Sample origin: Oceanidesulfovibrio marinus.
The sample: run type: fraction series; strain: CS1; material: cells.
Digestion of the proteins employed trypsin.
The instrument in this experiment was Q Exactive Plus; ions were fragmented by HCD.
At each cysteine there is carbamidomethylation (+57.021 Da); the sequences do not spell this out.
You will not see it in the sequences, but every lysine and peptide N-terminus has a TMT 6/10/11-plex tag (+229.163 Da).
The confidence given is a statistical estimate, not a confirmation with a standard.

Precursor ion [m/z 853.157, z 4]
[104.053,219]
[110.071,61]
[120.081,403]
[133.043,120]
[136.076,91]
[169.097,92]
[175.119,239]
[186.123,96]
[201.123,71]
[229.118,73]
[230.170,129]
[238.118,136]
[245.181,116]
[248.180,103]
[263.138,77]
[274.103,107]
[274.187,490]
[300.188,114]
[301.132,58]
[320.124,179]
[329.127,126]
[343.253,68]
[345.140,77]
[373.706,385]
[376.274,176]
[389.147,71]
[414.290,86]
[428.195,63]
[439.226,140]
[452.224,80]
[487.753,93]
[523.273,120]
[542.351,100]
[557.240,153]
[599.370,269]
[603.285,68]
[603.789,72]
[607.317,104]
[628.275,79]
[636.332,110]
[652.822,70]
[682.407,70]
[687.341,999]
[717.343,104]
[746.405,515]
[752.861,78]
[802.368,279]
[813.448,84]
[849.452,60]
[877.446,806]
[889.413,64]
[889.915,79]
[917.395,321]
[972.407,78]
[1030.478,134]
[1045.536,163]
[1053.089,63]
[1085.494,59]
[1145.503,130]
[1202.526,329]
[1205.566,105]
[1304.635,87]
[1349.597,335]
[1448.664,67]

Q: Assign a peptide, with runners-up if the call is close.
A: LAQGM[+15.9949]MPACVEASEGALVFGDLDDPNSDVR, probability 99%

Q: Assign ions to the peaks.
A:
y6	687.341
b6	877.446
b5	746.405
y2	274.187
imm F	120.081
y12	1349.597
y11	1202.526
y8	917.395
y7	802.368
b4	599.370
y1	175.119
imm M	104.053
FGD internal	320.124
b8	1045.536
PACVE internal	557.240
y9	1030.478
y10	1145.503
tag ion	230.170
PAC internal	329.127
imm C(cam)	133.043
SEG internal	274.103
b9	1205.566
b3	542.351
PA internal	169.097
b10	1304.635
b2	414.290
b6-CH4SO	813.448
PACVEA internal	628.275
ASEG internal	345.140
VE internal	229.118
VE-CO internal	201.123
CVE internal	389.147
b5-CH4SO	682.407
b1	343.253
y13	1448.664
PACV internal	428.195
a6	849.452